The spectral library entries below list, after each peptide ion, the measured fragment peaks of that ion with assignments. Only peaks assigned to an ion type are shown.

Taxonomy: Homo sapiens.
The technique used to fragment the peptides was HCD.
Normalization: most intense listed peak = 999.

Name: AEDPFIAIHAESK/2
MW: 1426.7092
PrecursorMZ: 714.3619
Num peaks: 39
102.055 151 Imm-E
110.072 131 Imm-H
120.081 494 Imm-F
129.102 272 y(1)-H2O+
130.086 101 y(1)-NH3+
147.113 213 y(1)+
173.092 468 a(2)+
185.092 124 int(DP-CO)
201.087 523 b(2)+
213.087 116 int(DP)
217.134 407 int(PF-CO)
234.145 303 y(2)+
245.077 139 int(ED)
245.128 442 int(PF)
316.114 375 b(3)+
322.187 90 int(AIH)
358.212 140 int(PFI)
360.155 232 int(DPF)
363.187 71 y(3)+
413.166 103 b(4)+
429.249 142 int(PFIA)
434.225 224 y(4)+
508.282 105 y(9)++
532.240 67 a(5)+
556.809 814 y(10)++
560.235 135 b(5)+
571.284 508 y(5)+
614.322 202 y(11)++
670.330 135 y(12)-NH3++
673.320 113 b(6)+
679.394 69 int(PFIAIH)
684.368 343 y(6)+
744.355 85 b(7)+
755.405 999 y(7)+
868.488 570 y(8)+
994.502 69 b(9)+
1015.558 320 y(9)+
1112.611 539 y(10)+
1227.641 152 y(11)+
ID confidence: 99%